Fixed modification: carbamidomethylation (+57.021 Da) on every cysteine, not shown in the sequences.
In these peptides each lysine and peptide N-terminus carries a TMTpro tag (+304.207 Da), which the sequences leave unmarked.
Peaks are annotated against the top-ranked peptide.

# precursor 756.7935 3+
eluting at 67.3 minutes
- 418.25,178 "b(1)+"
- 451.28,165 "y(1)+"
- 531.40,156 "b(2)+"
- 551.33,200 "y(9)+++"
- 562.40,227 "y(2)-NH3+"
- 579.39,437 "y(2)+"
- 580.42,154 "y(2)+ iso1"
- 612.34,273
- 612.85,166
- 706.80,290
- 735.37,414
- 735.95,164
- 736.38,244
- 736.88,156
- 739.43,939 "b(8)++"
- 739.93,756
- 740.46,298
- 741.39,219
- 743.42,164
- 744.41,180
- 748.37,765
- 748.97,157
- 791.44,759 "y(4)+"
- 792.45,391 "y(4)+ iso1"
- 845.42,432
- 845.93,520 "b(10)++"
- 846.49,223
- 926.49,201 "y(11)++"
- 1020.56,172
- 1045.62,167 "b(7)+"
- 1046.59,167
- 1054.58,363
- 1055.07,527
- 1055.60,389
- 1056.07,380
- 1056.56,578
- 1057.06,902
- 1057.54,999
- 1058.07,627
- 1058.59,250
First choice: LLSGLQEKPDQK (0.99)
PTMs: only the fixed ones; Chemical formula: C83[13C]21H177N19[15N]6O29; Matched intensity: 30%; Bond coverage: 7 of 11; Source protein: Symplekin (SYMPK, Q92797); Position in protein: 649-660; Species: Homo sapiens; Neutral mass: 2267.359 Da

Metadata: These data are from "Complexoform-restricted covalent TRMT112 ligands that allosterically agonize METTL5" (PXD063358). Biological source: Homo sapiens. Sample conditions: strain: Ramos; material: cells; extract: streptavidin enrichment of probe-labelled proteins (protein-directed ABPP); method: TMT multiplex, MS3, Orbitrap; multiplexed conditions: DMSO or competitors FWG-1A, FWG-1B, FWG-2A, FWG-2B (50 µM, 3 h) followed by alkyne probes FWG-3A, FWG-3B, FWG-4A, FWG-4B (10 µM, 1 h); fraction: 09. The proteins underwent trypsin digestion. The data were collected using CID fragmentation. Low-resolution MS/MS; allow 0.5 m/z on fragment masses.